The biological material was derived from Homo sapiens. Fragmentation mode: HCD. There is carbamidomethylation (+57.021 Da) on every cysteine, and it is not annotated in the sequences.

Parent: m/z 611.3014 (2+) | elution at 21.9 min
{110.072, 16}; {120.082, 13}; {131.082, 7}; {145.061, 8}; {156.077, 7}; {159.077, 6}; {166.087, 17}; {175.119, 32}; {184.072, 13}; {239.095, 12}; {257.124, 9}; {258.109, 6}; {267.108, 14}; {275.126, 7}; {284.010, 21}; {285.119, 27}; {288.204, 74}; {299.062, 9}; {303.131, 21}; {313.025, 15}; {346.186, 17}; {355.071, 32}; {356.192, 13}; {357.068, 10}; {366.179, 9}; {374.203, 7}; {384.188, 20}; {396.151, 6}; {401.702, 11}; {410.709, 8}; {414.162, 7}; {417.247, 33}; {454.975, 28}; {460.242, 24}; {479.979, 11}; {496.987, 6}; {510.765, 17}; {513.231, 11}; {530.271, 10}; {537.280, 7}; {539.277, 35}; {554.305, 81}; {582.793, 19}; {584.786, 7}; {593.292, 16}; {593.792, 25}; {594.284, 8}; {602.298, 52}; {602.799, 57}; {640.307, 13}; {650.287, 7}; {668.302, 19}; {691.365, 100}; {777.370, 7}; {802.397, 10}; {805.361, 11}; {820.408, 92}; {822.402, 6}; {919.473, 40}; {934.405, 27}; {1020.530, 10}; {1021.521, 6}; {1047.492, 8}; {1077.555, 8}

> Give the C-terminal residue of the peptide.
It is arginine (R).

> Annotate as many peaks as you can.
110.072	imm H
131.082	int. GT-CO
145.061	b2
159.077	int. GT
175.119	y1
184.072	b3-H2O
267.108	int. EH
275.126	int. HH
285.119	b4-H2O
288.204	y2
303.131	b4
346.186	y5++
366.179	int. VEH
384.188	b5-H2O
401.702	y6-H2O++
410.709	y6++
417.247	y3
460.242	y7++
510.765	y8++
513.231	b6-H2O
530.271	y9-H2O++
537.280	y4-NH3
539.277	y9++
554.305	y4
582.793	y10++
602.298	parent-H2O++
602.799	parent-H2O++ isotope
640.307	a7
650.287	b7-H2O
668.302	b7
691.365	y5
777.370	a8
802.397	y6-H2O
805.361	b8
820.408	y6
919.473	y7
934.405	b9
1020.530	y8
1047.492	b10
1077.555	y9

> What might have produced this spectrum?
GSGTVEHHELR - very high

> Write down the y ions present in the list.
y1, y2, y3, y4, y5, y6, y7, y8, y9 and y10.